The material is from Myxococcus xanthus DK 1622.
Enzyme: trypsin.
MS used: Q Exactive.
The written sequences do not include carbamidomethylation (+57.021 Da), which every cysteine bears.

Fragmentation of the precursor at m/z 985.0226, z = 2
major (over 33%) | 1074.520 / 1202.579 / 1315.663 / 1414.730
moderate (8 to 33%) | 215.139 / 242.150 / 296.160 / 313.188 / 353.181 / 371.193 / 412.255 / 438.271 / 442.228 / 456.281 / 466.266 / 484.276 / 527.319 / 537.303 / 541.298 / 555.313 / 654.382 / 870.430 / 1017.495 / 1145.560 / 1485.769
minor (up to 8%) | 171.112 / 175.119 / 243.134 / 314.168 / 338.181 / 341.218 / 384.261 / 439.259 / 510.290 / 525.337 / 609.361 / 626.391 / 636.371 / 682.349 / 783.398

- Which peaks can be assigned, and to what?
    175.12 y1 +R
  338.18 y2 +Y
  682.35 y6
  783.40 y7 +T
  870.43 y8 +S
  1017.50 y9 +F
  1074.52 y10 +G
  1145.56 y11 +A
  1202.58 y12 +G
  1315.66 y13 +I
  1414.73 y14 +V
  1485.77 y15 +A
  243.13 b2 +EL
  314.17 b3 +A
  371.19 b4 +G
  484.28 b5 +L
  555.31 b6 +A
  654.38 b7 +V
  296.16 b3-H2O
  353.18 b4-H2O
  466.27 b5-H2O
  537.30 b6-H2O
  636.37 b7-H2O
  215.14 a2
  456.28 a5
  527.32 a6
  626.39 a7
  171.11 int. GL
  242.15 int. LAG
  313.19 int. AGLA
  341.22 int. GLAV

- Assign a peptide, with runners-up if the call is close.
  ELAGLAVIGAGFSTGSTVYR, probability 99%

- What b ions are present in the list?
  b2, b3, b4, b5, b6 and b7.

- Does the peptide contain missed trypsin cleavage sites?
  None were missed.

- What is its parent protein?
  Alkaline phosphatase (MXAN_1389, Q1DCH7), residues 642 to 661.

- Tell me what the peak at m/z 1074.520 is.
  m/z 1074.520 is labelled y10, which refers to the last 10 residues (GFSTGSTVYR), charge 1+.